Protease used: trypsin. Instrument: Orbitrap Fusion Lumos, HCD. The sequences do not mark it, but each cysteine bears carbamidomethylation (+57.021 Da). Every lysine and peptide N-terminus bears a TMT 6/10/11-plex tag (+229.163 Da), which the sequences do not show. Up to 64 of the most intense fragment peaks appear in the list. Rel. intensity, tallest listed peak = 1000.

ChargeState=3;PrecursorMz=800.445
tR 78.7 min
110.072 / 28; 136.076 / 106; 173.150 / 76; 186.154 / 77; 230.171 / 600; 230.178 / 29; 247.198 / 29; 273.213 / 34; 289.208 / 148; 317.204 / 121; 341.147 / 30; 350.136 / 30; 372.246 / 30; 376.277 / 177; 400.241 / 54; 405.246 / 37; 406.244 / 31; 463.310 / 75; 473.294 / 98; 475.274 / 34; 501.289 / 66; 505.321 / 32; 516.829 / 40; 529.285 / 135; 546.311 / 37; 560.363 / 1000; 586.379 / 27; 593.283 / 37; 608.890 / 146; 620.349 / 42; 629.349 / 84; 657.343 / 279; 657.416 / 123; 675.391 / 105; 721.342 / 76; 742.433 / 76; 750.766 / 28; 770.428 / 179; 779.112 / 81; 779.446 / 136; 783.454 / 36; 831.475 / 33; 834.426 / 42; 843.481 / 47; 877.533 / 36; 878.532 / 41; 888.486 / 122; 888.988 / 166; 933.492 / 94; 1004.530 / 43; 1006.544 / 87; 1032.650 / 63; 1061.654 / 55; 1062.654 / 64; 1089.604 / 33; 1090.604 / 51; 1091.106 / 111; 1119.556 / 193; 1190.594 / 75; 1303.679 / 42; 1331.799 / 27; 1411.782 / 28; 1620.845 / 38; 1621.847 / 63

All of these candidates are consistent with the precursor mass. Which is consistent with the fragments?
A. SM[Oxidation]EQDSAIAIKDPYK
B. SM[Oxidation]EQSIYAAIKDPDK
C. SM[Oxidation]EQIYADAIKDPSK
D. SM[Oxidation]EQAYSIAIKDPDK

Answer: C
b and y ions with a match: 4 for A, 4 for B, 13 for C and 4 for D.

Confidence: 99%
Ion assignments:
  136.076 immonium Y
  230.171 intact tag
  289.208 a1
  317.204 b1
  350.136 internal-YAD
  376.277 y1
  400.241 b2-CH4SO
  463.310 y2
  516.829 y5^2+
  529.285 b3-CH4SO
  560.363 y3
  586.379 internal-IKD
  593.283 b3
  608.890 y7^2+
  657.343 b4-CH4SO
  657.416 internal-DAIK
  675.391 y4
  721.342 b4
  770.428 b5-CH4SO
  779.112 prec-CH4SO^3+
  779.446 prec-CH4SO^3+ iso1
  783.454 y10^2+
  831.475 y11-NH3^2+
  834.426 b5
  933.492 b6-CH4SO
  1004.530 b7-CH4SO
  1032.650 y5
  1119.556 b8-CH4SO
  1190.594 b9-CH4SO
  1303.679 b10-CH4SO
  1331.799 y8